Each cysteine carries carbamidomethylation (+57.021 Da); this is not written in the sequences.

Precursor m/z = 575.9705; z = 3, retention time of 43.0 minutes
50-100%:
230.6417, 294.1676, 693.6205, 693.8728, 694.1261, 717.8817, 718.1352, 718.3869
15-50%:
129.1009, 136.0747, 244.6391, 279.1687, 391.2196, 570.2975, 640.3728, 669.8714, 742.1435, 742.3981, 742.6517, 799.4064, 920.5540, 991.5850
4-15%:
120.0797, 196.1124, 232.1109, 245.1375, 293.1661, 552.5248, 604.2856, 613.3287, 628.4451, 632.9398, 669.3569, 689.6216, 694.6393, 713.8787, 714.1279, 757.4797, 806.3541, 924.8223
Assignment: KCVDTMAYEKRVLI 90%
Modifications: only the fixed ones
Formula: C75H128N20O22S2
Monoisotopic mass: 1724.8953 Da
Precursor mass error: -3.3 ppm
Explained intensity: 13%
Cleavages seen: 6 of 13
Source protein: Secretoglobin family 1D member 1 (SCGB1D1, O95968)
Position in protein: 64-77
Protein's organism: Homo sapiens
Order not shown by the fragments: C2-T5, K10-I14
Ion assignments:
628.45  y5
757.48  y6
920.55  y7
991.59  y8
799.41  y13++
604.29  b5
806.35  b7
570.30  p-NH3+++
136.07  Imm-Y

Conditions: Source organism: Homo sapiens. Endogenous (native) tear fluid peptides were profiled to characterise circulating O-glycopeptides and how O-glycan proximity affects proteolytic cleavage. Tear fluid from two individual donors and one pooled sample was analysed label-free without enzymatic digestion. Sample details: material: tear fluid; extract: endogenous peptides (10 kDa filtrate). Protease digestion: not performed. MS/MS on Orbitrap Eclipse, fragmentation by HCD.